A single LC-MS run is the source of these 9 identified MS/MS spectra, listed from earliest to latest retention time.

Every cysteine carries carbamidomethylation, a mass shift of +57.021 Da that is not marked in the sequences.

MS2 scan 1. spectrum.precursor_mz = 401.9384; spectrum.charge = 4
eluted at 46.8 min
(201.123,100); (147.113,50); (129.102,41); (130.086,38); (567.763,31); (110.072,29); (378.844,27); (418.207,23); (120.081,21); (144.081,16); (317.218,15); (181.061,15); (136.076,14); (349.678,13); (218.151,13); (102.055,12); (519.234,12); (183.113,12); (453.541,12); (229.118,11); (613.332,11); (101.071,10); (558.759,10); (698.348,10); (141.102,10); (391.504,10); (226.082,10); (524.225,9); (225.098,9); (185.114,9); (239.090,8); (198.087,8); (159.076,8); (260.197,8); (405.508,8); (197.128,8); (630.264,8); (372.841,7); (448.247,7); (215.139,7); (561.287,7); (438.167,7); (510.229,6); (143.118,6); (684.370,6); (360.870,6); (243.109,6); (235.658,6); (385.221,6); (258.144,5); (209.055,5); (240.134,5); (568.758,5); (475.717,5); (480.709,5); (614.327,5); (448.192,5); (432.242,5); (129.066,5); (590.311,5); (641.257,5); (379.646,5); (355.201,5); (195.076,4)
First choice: DLQNPSDHHEDGIK (high, 99%)
Peak labels:
mz,ion
201.123,a(2)
147.113,y(1)
129.102,y(1)-H2O
130.086,y(1)-NH3
567.763,y(10)^2
110.072,H immonium
378.844,y(10)^3
418.207,y(7)^2
317.218,y(3)
349.678,y(6)^2
102.055,E immonium
519.234,y(9)^2
229.118,b(2)
101.071,Q immonium
558.759,y(10)-H2O^2
698.348,y(6)
260.197,y(2)
561.287,y(5)
510.229,y(9)-H2O^2
243.109,internal QN
475.717,y(8)^2
432.242,y(4)

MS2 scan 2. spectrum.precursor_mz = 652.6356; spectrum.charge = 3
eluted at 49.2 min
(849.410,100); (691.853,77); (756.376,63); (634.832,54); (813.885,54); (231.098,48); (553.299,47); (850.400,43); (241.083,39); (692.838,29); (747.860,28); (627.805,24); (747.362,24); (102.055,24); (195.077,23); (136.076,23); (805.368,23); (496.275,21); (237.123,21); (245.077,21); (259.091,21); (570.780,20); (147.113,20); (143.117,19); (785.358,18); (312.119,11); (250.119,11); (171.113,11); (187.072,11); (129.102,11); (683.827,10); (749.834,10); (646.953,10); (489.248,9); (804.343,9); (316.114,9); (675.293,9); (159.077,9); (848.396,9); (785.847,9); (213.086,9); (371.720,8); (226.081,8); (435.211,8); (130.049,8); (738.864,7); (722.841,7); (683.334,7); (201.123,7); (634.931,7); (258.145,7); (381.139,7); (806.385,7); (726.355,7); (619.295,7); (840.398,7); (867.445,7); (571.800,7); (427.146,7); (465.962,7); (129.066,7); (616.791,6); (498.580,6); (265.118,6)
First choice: EEADENYNSVNTRMRK (high, 99%)
Peak labels:
mz,ion
849.410,y(14)^2
691.853,y(11)^2
756.376,y(12)^2
634.832,y(10)^2
813.885,y(13)^2
231.098,a(2)
553.299,y(9)^2
241.083,b(2)-H2O
747.860,y(12)-NH3^2
747.362,y(12)-H2O^2
102.055,a(1)
136.076,Y immonium
805.368,y(13)-NH3^2
496.275,y(8)^2
245.077,internal DE
259.091,b(2)
147.113,y(1)
312.119,b(3)-H2O
187.072,internal AD
129.102,y(1)-H2O
646.953,parent-NH3^3
316.114,internal EAD
159.077,internal AD-CO
683.334,y(11)-NH3^2
840.398,y(14)-H2O^2
427.146,b(4)-H2O

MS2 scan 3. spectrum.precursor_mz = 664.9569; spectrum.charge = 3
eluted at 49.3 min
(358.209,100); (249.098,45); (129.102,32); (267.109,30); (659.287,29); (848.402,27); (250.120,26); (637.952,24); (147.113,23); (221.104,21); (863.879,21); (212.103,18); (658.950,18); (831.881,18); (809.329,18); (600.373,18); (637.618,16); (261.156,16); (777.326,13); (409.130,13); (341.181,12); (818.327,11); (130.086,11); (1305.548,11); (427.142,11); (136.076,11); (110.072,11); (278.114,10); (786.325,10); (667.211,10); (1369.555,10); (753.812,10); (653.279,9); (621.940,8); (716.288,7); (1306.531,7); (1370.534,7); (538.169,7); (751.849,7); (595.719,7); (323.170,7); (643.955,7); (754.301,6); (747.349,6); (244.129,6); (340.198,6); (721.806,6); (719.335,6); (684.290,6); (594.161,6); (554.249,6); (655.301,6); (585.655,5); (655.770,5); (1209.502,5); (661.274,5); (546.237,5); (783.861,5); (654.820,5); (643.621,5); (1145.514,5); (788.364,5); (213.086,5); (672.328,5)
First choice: EHCEEYGRM(ox)LQADPNK (high, 99%)
Peak labels:
mz,ion
358.209,y(3)
249.098,b(2)-H2O
129.102,y(1)-H2O
267.109,b(2)
659.287,parent-NH3^3
147.113,y(1)
863.879,y(14)^2
212.103,internal PN
658.950,parent-H2O^3
831.881,y(14)-CH4SO^2
809.329,b(13)-H2O^2
261.156,y(2)
409.130,b(3)-H2O
341.181,y(3)-NH3
818.327,b(13)^2
130.086,y(1)-NH3
427.142,b(3)
136.076,Y immonium
110.072,H immonium
667.211,b(5)-H2O
621.940,y(15)^3
716.288,b(11)-H2O^2
538.169,b(4)-H2O
595.719,b(9)-H2O^2
643.955,parent-CH4SO^3+i
244.129,y(2)-NH3
340.198,y(3)-H2O
719.335,y(12)^2
655.301,y(6)-NH3
661.274,b(10)^2
783.861,y(13)^2
654.820,y(11)^2
643.621,parent-CH4SO^3
213.086,internal DP
672.328,y(6)

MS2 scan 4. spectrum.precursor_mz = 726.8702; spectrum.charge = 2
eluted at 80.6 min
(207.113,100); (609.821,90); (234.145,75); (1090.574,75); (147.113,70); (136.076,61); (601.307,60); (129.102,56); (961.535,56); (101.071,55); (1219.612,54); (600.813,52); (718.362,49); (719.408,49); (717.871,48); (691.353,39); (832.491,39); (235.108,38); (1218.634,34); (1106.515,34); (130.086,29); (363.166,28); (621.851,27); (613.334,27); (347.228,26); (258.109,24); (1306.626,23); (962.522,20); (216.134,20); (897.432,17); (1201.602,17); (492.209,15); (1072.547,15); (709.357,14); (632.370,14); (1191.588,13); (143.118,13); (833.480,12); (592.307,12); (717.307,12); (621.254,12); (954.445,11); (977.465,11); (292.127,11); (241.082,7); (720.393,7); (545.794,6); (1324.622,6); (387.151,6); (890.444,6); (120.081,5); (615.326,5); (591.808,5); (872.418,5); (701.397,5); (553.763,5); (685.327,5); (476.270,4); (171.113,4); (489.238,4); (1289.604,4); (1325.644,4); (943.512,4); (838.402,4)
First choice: AYQEELSRELSK (high, 99%)
Peak labels:
mz,ion
207.113,a(2)
609.821,y(10)^2
234.145,y(2)
1090.574,y(9)
147.113,y(1)
136.076,Y immonium
129.102,y(1)-H2O
961.535,y(8)
101.071,Q immonium
1219.612,b(10)
600.813,y(10)-H2O^2
718.362,parent-NH3^2
719.408,y(6)
717.871,parent-H2O^2
691.353,y(11)^2
832.491,y(7)
235.108,b(2)
1218.634,y(10)
1106.515,b(9)
130.086,y(1)-NH3
363.166,b(3)
347.228,y(3)
258.109,internal QE
1306.626,b(11)
216.134,y(2)-H2O
1201.602,b(10)-H2O
492.209,b(4)
632.370,y(5)
717.307,b(6)-NH3
621.254,b(5)
977.465,b(8)
545.794,y(9)^2
387.151,internal QEE
701.397,y(6)-H2O
553.763,b(9)^2
476.270,y(4)
489.238,b(8)^2
1289.604,b(11)-NH3
943.512,y(8)-H2O

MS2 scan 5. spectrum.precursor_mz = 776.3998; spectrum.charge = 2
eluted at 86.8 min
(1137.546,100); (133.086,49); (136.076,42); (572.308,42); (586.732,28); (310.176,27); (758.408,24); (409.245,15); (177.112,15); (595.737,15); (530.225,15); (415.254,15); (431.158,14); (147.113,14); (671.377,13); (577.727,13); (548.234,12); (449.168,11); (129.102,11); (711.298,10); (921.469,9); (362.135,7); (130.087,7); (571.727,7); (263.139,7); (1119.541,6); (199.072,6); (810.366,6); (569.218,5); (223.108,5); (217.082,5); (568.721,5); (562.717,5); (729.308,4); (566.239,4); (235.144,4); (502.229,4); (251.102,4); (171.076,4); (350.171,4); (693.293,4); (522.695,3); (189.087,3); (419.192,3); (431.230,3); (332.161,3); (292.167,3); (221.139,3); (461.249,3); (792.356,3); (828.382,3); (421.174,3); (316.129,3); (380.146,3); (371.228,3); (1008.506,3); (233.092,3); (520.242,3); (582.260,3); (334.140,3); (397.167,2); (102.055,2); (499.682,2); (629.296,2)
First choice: (carb)-SRKESYSVYVYK (fairly high, 90%)
Peak labels:
mz,ion
1137.546,y(9)
136.076,Y immonium
572.308,y(4)
310.176,y(2)
758.408,y(6)
409.245,y(3)
147.113,y(1)
671.377,y(5)
129.102,y(1)-H2O
921.469,y(7)
362.135,internal ESY-H2O
130.087,y(1)-NH3
263.139,internal VY
1119.541,y(9)-H2O
199.072,internal ES-H2O
223.108,internal SY-CO
217.082,internal ES
235.144,internal VY-CO
251.102,internal SY
350.171,internal YSV
189.087,internal ES-CO
332.161,internal YSV-H2O
292.167,y(2)-H2O
380.146,internal ESY
1008.506,y(8)
233.092,internal SY-H2O
102.055,E immonium

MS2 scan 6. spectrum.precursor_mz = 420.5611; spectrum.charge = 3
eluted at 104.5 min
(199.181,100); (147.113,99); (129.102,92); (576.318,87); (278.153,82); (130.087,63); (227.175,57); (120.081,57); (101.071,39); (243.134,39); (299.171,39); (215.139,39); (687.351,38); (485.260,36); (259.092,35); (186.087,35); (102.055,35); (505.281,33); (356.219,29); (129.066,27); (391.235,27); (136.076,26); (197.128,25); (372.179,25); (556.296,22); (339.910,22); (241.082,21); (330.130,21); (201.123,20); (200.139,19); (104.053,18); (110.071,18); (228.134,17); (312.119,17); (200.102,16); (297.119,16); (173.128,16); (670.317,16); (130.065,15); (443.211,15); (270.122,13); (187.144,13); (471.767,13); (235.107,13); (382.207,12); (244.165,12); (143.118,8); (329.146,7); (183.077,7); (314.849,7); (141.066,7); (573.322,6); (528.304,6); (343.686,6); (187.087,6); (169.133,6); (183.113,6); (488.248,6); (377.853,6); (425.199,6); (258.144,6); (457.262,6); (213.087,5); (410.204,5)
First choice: LLEEAQANIMK (high, 99%)
Peak labels:
mz,ion
199.181,a(2)
147.113,y(1)
129.102,y(1)-H2O
576.318,y(5)
278.153,y(2)
130.087,y(1)-NH3
227.175,b(2)
101.071,Q immonium
243.134,internal LE
299.171,internal ANI
215.139,internal LE-CO
687.351,y(6)-NH3
485.260,b(4)
259.092,internal EE
186.087,internal AN
102.055,E immonium
505.281,y(4)
356.219,b(3)
391.235,y(3)
372.179,internal LEE
556.296,b(5)
241.082,internal EE-H2O
330.130,internal EEA
200.139,internal NI-CO
104.053,M immonium
228.134,internal NI
312.119,internal EEA-H2O
200.102,internal AQ
443.211,internal LEEA
329.146,internal EAQ
528.304,a(5)

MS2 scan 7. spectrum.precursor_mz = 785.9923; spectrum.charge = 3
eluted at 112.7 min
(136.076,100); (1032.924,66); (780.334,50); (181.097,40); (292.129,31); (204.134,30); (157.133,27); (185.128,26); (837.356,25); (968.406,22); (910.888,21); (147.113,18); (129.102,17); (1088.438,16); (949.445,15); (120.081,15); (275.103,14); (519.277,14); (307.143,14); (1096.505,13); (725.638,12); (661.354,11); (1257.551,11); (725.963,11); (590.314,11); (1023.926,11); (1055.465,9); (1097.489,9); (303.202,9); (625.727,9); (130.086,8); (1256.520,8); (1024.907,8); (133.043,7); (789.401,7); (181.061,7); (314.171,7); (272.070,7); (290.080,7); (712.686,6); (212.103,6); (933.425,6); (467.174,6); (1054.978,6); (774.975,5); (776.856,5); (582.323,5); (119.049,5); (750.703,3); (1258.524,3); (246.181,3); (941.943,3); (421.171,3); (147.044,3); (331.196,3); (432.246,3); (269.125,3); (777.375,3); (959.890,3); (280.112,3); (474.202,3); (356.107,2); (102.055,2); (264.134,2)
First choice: YQEDFNPLVRGCSCYCCK (high, 99%)
Peak labels:
mz,ion
136.076,Y immonium
1032.924,y(16)^2
780.334,y(12)^2
292.129,b(2)
837.356,y(13)^2
968.406,y(15)^2
910.888,y(14)^2
147.113,y(1)
129.102,y(1)-H2O
1088.438,y(17)-NH3^2
120.081,F immonium
275.103,b(2)-NH3
307.143,y(2)
1023.926,y(16)-H2O^2
625.727,y(9)^2
130.086,y(1)-NH3
133.043,C(cam) immonium
212.103,internal NP
467.174,y(3)
421.171,b(3)
959.890,y(15)-NH3^2
102.055,E immonium
264.134,a(2)
Probably mixed in: ALECFCQAASEVGK, 2+, precursor 785.36. Ions: b(2) 185.128, y(2) 204.134, y(3) 303.202, b(3) 314.171, y(4) 432.246, b(4) 474.202, y(5) 519.277, y(6) 590.314, y(7) 661.354, y(9) 949.445, y(10) 1096.505

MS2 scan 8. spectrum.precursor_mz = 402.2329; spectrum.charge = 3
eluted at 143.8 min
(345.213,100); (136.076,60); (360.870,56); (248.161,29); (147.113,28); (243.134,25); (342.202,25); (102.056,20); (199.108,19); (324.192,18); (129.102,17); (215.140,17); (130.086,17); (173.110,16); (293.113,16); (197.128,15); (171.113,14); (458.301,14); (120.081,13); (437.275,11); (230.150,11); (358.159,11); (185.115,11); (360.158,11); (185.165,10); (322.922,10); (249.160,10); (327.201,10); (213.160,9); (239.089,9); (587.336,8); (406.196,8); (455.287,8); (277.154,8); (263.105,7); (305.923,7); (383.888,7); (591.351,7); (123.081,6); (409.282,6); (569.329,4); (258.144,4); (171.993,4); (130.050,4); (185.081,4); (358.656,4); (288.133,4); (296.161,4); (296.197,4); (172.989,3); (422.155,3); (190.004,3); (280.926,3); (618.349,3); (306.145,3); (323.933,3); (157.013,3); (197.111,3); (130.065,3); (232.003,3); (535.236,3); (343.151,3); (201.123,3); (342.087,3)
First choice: ELVLYEIPTK (high, 99%)
Peak labels:
mz,ion
345.213,y(3)
136.076,Y immonium
248.161,y(2)
147.113,y(1)
243.134,b(2)
342.202,b(3)
102.056,a(1)
199.108,internal PT
324.192,b(3)-H2O
129.102,y(1)-H2O
215.140,a(2)
130.086,y(1)-NH3
173.110,y(3)^2
293.113,internal YE
171.113,internal PT-CO
458.301,y(4)
437.275,b(4)-H2O
230.150,y(2)-H2O
185.165,internal LV-CO
249.160,internal LY-CO
327.201,y(3)-H2O
213.160,internal LV
587.336,y(5)
406.196,internal LYE
455.287,b(4)
277.154,internal LY
569.329,y(5)-H2O
618.349,b(5)

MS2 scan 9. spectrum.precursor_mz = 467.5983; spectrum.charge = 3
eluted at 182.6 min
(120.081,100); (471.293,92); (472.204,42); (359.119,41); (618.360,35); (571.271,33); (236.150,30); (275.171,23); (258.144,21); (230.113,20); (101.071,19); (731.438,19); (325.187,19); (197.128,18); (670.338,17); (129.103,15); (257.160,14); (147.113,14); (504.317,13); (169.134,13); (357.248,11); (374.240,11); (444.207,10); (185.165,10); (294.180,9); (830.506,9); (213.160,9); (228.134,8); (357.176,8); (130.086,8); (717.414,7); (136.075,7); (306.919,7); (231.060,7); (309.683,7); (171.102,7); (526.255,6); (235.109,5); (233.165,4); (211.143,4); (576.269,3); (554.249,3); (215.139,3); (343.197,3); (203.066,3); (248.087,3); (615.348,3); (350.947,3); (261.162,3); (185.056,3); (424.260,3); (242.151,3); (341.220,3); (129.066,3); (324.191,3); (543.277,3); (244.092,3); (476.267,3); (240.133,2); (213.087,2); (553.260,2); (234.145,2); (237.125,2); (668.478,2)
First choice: DDQLVVLFPVQK (high, 99%)
Peak labels:
mz,ion
120.081,F immonium
471.293,y(4)
472.204,b(4)
359.119,b(3)
618.360,y(5)
571.271,b(5)
236.150,y(4)^2
275.171,y(2)
258.144,y(2)-NH3
101.071,Q immonium
731.438,y(6)
325.187,internal PVQ
197.128,internal PV
670.338,b(6)
129.103,y(1)-H2O
257.160,y(2)-H2O
147.113,y(1)
169.134,internal PV-CO
374.240,y(3)
444.207,a(4)
185.165,internal LV-CO
830.506,y(7)
213.160,internal LV
228.134,internal VQ
357.176,internal DQL
130.086,y(1)-NH3
231.060,b(2)
309.683,y(5)^2
554.249,b(5)-NH3
203.066,a(2)
242.151,internal QL
341.220,internal QLV
543.277,a(5)
244.092,internal DQ
553.260,b(5)-H2O

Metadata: Sampled organism(s): Homo sapiens. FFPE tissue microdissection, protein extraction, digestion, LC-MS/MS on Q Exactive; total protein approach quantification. Experimental condition: material: colorectal tissue, microdissected cells (FFPE); clinical group: adenoma. The digest was prepared with trypsin. Fragmentation was carried out by HCD.